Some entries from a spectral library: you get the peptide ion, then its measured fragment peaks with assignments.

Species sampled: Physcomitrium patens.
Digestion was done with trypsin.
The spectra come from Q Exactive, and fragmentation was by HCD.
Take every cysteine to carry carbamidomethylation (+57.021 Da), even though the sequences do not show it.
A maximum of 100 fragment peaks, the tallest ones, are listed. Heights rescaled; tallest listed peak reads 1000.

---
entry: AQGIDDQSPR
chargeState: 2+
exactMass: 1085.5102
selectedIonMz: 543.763
mz_array: [110.072, 129.102, 136.076, 143.118, 156.077, 159.113, 166.050, 169.097, 175.119, 183.076, 187.108, 200.103, 215.102, 222.087, 240.099, 254.148, 255.145, 257.125, 272.172, 325.186, 342.215, 359.203, 470.234, 487.261, 499.238, 526.246, 526.732, 535.258, 602.287, 717.315, 761.349, 830.400, 870.396, 874.427, 887.260, 887.424, 989.449, 998.449]
intensity_array: [57, 93, 32, 58, 65, 91, 169, 59, 90, 311, 58, 501, 51, 31, 41, 34, 55, 241, 79, 45, 40, 93, 35, 206, 80, 53, 35, 43, 189, 414, 52, 74, 41, 45, 61, 1000, 48, 75]
ion: [null, null, null, null, null, null, null, null, "y1", "b2-NH3", null, "b2", null, null, "b3-NH3", null, "y2-NH3", "b3", "y2", null, null, "y3", "y4-NH3", "y4", "y9-H2O²⁺", null, null, null, "y5", "y6", null, "y7", "y8-NH3", null, null, "y8", null, "y9-NH3"]
Estimated probability: 0.99

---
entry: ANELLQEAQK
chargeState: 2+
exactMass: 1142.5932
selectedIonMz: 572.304
mz_array: [100.203, 110.375, 129.103, 131.096, 136.506, 137.072, 141.067, 147.113, 149.107, 158.093, 158.239, 183.149, 185.055, 186.087, 195.040, 201.176, 202.082, 211.144, 212.066, 212.101, 213.050, 218.151, 230.077, 242.148, 243.130, 244.129, 258.145, 280.840, 284.124, 292.703, 298.104, 315.129, 346.208, 361.106, 369.139, 383.192, 399.151, 404.214, 586.677, 603.301, 616.296, 710.801, 716.387, 729.375, 753.378, 826.431, 829.482, 1056.710]
intensity_array: [94, 100, 249, 188, 102, 150, 222, 210, 108, 122, 94, 239, 155, 470, 120, 213, 168, 91, 134, 117, 205, 170, 644, 98, 88, 124, 109, 97, 104, 98, 129, 293, 180, 116, 102, 194, 152, 120, 108, 158, 1000, 114, 260, 151, 119, 397, 195, 101]
ion: [null, null, "y1-H2O", null, null, null, null, "y1", null, "a2", null, null, null, "b2", null, null, null, null, null, null, null, null, null, null, null, null, "y2-NH3", null, null, null, "b3-NH3", "b3", "y3", null, null, null, null, null, null, "y5", null, null, "y6", null, null, null, "y7", null]
Estimated probability: 0.99

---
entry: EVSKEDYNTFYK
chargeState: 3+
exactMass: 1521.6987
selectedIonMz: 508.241
mz_array: [102.055, 110.072, 113.063, 115.086, 119.049, 120.081, 121.078, 122.114, 129.065, 129.102, 130.049, 130.086, 131.096, 132.101, 136.076, 137.073, 138.091, 147.076, 147.113, 149.058, 149.070, 149.107, 173.107, 175.121, 179.108, 180.045, 183.113, 185.128, 186.109, 186.123, 189.079, 197.128, 198.124, 201.123, 203.117, 204.134, 205.098, 210.025, 211.108, 212.367, 214.118, 215.138, 216.101, 216.135, 221.128, 225.099, 229.170, 231.113, 242.114, 244.091, 245.076, 246.155, 248.125, 249.122, 251.151, 260.116, 261.114, 273.172, 274.173, 277.120, 280.110, 281.108, 283.143, 294.145, 298.141, 299.271, 305.162, 310.175, 318.205, 327.202, 340.271, 344.198, 360.179, 385.208, 385.709, 395.188, 457.243, 460.199, 470.204, 481.216, 537.261, 555.275, 558.292, 593.269, 604.282, 622.287, 623.280, 624.268, 638.800, 639.284, 647.802, 648.312, 652.292, 654.325, 655.314, 670.307, 672.342, 824.807, 1079.465, 1080.471]
intensity_array: [104, 49, 57, 53, 43, 401, 48, 36, 48, 708, 54, 142, 100, 59, 1000, 126, 51, 216, 298, 45, 62, 37, 56, 46, 44, 52, 506, 44, 43, 170, 110, 77, 71, 257, 38, 58, 41, 59, 65, 43, 188, 88, 75, 198, 84, 70, 88, 55, 45, 53, 39, 40, 55, 235, 49, 128, 189, 73, 91, 59, 126, 48, 44, 438, 57, 38, 46, 210, 39, 51, 45, 81, 50, 118, 178, 40, 126, 44, 46, 52, 39, 55, 125, 47, 49, 49, 90, 78, 42, 57, 104, 47, 55, 52, 138, 323, 170, 49, 55, 62]
ion: ["a1", null, null, null, null, "F immonium", null, null, null, "y1-H2O", null, "y1-NH3", null, null, "Y immonium", null, null, "y2-NH3²⁺", "y1", null, null, null, null, null, null, null, null, null, null, null, null, null, null, "a2", null, null, null, null, "b2-H2O", null, null, null, null, null, null, null, null, null, null, null, null, null, null, null, null, null, null, null, null, null, null, null, null, null, "b3-H2O", null, null, "y2", null, null, null, null, null, null, null, null, "y3", "internal SKED", null, null, null, "b5-H2O", "y4", null, "y9²⁺", null, null, null, "y10-H2O²⁺", "y10-NH3²⁺", "y10²⁺", null, null, "y5-H2O", "y5-NH3", "b6-H2O", null, null, "y8", "y8 isotope"]
Estimated probability: 0.99

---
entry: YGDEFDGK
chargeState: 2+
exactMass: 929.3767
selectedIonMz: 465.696
mz_array: [101.072, 102.055, 103.053, 105.066, 110.072, 116.070, 119.049, 120.081, 121.078, 127.086, 129.066, 129.102, 130.086, 131.096, 135.055, 136.076, 139.052, 141.066, 141.102, 143.082, 145.112, 147.044, 147.076, 147.113, 148.076, 149.070, 149.107, 158.092, 159.076, 161.092, 171.076, 173.056, 173.107, 173.128, 175.120, 179.107, 185.165, 186.124, 187.071, 187.107, 189.087, 189.102, 189.138, 193.097, 201.123, 203.101, 203.117, 204.135, 214.118, 215.138, 217.133, 221.092, 231.114, 235.074, 235.142, 240.097, 245.077, 248.071, 249.135, 255.145, 258.108, 259.108, 263.150, 272.171, 297.689, 300.119, 303.184, 311.171, 319.163, 336.117, 338.181, 339.167, 347.189, 357.178, 375.215, 381.217, 385.255, 397.180, 409.211, 442.300, 446.186, 484.324, 522.246, 552.345, 553.314, 575.299, 577.260, 595.272, 595.356, 612.382, 614.305, 710.301, 715.379, 717.360, 718.372, 723.411, 741.427, 743.354, 749.305, 767.322]
intensity_array: [22, 85, 16, 18, 26, 121, 72, 49, 36, 15, 35, 92, 35, 21, 29, 1000, 30, 29, 28, 85, 31, 48, 27, 63, 36, 17, 19, 16, 37, 70, 121, 26, 62, 22, 148, 15, 32, 108, 26, 15, 70, 28, 63, 53, 17, 16, 156, 165, 22, 26, 88, 57, 32, 23, 20, 51, 28, 22, 46, 37, 35, 19, 38, 201, 21, 49, 77, 22, 74, 23, 16, 51, 20, 18, 18, 16, 129, 17, 17, 20, 17, 161, 16, 17, 22, 16, 44, 32, 31, 136, 15, 66, 25, 50, 20, 16, 141, 21, 26, 233]
ion: [null, "E immonium", null, null, null, null, null, "F immonium", null, null, null, "y1-H2O", "y1-NH3", null, null, "Y immonium", null, null, null, null, null, null, null, "y1", null, null, null, null, null, null, null, null, null, null, null, null, null, "y2-H2O", null, "y2-NH3", null, null, null, "a2", null, null, null, "y2", null, null, null, "b2", null, null, null, null, null, null, null, null, null, null, null, null, null, null, null, null, "y3", "b3", null, null, null, null, null, null, null, null, null, null, null, null, null, null, null, null, "y5-H2O", "y5", null, null, null, "y6", null, null, null, null, null, null, "y7-H2O", "y7"]
Estimated probability: 0.99